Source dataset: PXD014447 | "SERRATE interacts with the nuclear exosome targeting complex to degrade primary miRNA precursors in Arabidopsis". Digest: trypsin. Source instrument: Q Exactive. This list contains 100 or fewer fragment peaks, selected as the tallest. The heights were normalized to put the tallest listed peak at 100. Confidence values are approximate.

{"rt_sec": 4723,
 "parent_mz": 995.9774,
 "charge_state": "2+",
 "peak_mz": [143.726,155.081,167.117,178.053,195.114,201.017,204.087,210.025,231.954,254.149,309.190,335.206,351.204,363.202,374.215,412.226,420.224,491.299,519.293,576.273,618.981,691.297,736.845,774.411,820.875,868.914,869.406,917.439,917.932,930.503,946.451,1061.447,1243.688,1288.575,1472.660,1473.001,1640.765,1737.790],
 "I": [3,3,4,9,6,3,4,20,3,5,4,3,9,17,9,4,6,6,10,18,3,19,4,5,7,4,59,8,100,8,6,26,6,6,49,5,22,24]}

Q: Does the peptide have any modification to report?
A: Yes, deamidation on N16.

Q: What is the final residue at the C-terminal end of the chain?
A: Arginine (R)

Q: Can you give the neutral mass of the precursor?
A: The neutral mass is 1989.940 Da, from (m/z − 1.00728) × 2.

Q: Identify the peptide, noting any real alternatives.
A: VGPPPAPSGGLPGTDN[Deamidated]SDQAR
How sure: very high
Other candidates: -

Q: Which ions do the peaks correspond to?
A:
374.215,y3
576.273,y5
691.297,y6
1061.447,y10
1288.575,y13
1472.660,y15
1640.765,y17
820.875,y17++
1737.790,y18
869.406,y18++
917.932,y19++
946.451,y20++
254.149,b3
351.204,b4
519.293,b6
930.503,b11
491.299,a6
155.081,internal-GP
167.117,internal-PP-CO
195.114,internal-PP
363.202,internal-PPPA

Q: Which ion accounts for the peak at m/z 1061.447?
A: For m/z 1061.447, the assignment is y10: the last 10 residues (PGTDNSDQAR), charge 1+.